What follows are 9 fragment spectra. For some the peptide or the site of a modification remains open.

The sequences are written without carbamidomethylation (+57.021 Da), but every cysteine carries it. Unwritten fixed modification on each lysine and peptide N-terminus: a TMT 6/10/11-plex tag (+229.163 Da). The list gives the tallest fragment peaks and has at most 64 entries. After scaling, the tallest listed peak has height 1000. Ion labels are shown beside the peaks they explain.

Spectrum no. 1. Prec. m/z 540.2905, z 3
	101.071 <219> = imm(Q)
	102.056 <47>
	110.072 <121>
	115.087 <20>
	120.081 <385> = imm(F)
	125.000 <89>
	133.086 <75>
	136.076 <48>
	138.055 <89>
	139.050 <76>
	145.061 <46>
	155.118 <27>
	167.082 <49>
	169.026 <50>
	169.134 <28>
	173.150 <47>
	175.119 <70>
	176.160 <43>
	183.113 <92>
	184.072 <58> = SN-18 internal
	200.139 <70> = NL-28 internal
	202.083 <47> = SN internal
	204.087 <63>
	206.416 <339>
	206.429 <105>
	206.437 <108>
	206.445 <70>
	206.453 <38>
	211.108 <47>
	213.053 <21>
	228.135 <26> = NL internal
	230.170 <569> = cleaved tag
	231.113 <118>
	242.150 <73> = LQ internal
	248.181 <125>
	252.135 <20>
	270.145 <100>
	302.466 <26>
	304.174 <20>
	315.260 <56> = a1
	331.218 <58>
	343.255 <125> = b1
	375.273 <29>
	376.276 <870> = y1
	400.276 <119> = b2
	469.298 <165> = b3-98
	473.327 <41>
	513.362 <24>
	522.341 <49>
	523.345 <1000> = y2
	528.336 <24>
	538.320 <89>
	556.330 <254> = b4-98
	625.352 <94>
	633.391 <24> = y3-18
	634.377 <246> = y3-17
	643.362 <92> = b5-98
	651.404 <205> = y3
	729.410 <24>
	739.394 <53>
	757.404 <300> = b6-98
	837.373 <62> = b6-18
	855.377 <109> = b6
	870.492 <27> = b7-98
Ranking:
#1 LGS(ph)SSNLQFK	likely
#2 LGSS(ph)SNLQFK	long shot

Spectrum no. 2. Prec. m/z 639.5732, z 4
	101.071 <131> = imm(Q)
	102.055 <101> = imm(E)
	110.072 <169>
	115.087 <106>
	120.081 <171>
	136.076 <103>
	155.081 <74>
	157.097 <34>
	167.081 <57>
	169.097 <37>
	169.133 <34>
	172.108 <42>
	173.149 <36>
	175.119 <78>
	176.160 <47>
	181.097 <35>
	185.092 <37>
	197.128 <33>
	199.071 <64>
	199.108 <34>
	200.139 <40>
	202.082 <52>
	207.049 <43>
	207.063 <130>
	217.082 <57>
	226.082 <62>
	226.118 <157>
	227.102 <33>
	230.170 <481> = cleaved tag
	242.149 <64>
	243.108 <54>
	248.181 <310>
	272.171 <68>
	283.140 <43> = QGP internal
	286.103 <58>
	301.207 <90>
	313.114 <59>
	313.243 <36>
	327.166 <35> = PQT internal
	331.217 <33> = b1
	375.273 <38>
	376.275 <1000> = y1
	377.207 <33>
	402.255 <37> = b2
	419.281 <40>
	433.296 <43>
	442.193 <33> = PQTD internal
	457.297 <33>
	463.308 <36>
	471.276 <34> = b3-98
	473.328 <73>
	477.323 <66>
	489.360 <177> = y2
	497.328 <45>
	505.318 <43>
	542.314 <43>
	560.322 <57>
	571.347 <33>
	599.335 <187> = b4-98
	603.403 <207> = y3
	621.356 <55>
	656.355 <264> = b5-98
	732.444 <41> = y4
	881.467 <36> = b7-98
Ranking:
#1 TAS(ph)QGPQTDSVIQNSENIK	very likely
Calculated monoisotopic mass: 2554.2682 Da

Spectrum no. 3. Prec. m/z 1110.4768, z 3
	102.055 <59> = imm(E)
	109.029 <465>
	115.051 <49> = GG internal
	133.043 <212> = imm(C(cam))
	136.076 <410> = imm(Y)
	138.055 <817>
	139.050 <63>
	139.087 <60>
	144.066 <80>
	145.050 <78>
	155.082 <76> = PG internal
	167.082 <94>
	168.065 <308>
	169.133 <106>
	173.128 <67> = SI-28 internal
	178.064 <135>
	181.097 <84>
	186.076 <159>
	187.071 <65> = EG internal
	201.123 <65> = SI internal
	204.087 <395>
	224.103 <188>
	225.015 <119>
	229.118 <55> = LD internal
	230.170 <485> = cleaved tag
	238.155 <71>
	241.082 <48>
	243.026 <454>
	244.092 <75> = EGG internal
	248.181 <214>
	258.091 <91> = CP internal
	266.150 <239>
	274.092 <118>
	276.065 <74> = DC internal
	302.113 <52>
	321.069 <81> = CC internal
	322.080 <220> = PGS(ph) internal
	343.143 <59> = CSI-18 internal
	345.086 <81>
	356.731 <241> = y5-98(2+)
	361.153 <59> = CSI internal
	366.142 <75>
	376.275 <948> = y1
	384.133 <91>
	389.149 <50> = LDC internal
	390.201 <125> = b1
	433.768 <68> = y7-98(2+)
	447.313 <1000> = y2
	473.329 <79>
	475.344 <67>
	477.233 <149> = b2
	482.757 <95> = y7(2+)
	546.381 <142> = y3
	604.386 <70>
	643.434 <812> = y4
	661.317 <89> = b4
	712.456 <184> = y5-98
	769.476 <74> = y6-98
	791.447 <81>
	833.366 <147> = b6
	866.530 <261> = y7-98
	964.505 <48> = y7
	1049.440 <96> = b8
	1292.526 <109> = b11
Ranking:
#1 CSPSGDSEGGEYCSILDCCPGS(ph)PVAK with an M+2 precursor	near certain
Calculated monoisotopic mass: 3326.4007 Da

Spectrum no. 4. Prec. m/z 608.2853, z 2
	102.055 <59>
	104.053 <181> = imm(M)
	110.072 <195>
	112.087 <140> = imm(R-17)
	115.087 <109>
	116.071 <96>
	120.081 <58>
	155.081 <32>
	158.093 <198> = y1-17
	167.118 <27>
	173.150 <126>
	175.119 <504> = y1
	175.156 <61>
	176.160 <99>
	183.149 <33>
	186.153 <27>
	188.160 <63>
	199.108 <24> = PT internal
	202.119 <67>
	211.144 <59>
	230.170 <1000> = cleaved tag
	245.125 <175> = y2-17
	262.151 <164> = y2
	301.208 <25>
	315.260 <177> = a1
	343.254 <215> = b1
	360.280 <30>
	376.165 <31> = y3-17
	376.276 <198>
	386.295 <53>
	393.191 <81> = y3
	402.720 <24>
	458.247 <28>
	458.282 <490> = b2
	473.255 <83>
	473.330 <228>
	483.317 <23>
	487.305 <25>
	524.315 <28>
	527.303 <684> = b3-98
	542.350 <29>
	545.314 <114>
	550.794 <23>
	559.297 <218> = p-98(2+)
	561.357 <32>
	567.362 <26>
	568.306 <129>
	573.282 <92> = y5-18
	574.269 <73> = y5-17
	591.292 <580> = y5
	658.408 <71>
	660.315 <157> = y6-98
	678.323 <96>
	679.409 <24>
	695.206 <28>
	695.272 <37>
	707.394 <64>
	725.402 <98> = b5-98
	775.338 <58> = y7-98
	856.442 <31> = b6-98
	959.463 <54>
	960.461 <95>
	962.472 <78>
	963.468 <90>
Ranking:
#1 LDS(ph)PTMSR	near certain
Calculated monoisotopic mass: 1214.5569 Da

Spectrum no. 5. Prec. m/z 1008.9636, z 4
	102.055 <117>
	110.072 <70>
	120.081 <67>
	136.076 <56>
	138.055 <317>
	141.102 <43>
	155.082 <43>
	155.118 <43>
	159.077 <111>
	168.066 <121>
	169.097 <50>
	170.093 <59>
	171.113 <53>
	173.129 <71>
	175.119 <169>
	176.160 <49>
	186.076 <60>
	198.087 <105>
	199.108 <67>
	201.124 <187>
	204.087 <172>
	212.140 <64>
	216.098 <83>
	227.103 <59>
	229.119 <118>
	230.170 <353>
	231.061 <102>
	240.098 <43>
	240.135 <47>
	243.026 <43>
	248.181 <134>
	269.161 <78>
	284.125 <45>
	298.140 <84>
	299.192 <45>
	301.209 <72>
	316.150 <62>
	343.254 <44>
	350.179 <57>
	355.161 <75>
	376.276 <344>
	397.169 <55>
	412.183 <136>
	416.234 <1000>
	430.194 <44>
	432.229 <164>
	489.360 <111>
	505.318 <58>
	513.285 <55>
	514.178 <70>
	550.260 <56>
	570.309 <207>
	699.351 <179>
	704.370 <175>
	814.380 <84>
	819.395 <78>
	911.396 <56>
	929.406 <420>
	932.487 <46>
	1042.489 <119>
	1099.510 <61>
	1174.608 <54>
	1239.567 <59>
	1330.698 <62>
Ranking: no reliable match

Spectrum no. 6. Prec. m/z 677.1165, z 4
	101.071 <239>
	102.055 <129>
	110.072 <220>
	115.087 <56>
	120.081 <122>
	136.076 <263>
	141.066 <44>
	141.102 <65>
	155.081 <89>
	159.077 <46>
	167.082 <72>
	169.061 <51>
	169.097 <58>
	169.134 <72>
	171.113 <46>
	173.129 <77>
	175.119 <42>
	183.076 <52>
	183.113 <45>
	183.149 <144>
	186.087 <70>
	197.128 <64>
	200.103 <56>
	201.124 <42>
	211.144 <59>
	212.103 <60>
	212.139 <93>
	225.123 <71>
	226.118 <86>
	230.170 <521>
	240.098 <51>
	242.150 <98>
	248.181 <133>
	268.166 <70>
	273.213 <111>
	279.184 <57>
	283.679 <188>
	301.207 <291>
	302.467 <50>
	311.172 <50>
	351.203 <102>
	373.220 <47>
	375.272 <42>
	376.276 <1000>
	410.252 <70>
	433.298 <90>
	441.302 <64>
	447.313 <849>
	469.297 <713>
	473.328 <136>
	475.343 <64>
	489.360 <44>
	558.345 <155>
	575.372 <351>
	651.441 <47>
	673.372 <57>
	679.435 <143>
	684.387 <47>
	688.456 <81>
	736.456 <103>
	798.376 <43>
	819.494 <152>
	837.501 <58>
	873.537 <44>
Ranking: no confident match

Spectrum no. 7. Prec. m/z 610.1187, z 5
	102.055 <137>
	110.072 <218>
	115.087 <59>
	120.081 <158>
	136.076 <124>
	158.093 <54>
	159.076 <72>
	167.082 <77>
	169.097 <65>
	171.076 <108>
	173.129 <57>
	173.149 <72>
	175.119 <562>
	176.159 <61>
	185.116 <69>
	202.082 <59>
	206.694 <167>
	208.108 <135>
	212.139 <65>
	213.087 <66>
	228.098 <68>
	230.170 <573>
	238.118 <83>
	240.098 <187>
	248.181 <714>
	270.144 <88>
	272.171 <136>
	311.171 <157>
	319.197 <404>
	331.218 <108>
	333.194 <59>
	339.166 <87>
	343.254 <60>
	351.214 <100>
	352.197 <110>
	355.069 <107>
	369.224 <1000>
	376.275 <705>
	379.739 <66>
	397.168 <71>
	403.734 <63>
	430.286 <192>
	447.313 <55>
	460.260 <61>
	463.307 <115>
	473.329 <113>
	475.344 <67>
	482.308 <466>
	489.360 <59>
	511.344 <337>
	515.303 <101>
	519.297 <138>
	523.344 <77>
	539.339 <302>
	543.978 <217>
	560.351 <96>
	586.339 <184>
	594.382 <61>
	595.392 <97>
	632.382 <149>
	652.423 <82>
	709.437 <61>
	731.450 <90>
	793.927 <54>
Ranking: unknown

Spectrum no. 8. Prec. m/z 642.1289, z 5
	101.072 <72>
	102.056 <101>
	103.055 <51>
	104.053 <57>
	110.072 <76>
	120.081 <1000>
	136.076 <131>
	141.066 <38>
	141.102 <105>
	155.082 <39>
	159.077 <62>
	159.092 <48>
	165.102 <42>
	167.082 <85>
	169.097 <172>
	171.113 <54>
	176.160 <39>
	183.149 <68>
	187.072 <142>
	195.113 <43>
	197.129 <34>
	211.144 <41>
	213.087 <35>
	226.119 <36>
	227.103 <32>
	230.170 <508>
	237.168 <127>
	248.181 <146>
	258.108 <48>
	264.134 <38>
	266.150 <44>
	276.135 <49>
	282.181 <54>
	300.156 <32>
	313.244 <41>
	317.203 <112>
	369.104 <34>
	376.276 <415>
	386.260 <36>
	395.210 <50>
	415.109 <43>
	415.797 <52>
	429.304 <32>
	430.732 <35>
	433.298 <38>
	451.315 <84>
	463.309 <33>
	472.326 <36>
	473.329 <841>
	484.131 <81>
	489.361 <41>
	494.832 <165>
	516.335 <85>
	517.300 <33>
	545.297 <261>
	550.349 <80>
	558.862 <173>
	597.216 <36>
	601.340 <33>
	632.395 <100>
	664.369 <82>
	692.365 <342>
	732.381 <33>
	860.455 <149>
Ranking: unidentified

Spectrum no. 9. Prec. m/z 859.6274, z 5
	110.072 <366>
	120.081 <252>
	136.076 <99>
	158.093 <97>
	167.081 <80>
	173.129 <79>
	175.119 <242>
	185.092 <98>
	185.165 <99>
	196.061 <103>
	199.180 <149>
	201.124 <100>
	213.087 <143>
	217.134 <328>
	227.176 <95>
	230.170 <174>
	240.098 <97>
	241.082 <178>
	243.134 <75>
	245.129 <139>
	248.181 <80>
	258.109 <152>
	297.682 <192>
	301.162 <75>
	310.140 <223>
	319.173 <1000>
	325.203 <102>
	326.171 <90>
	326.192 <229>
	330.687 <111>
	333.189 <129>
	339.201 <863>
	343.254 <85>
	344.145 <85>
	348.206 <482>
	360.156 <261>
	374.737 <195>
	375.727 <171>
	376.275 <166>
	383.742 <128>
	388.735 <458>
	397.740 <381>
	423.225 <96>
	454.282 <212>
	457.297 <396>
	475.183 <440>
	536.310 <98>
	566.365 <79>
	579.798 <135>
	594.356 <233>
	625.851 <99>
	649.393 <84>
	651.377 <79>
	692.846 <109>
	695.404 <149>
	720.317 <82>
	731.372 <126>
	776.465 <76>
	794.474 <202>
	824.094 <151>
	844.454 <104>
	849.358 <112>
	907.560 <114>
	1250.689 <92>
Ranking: no reliable match

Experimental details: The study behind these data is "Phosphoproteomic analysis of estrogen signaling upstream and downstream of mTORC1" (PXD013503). Sample origin: Homo sapiens. The instrument used was Q Exactive.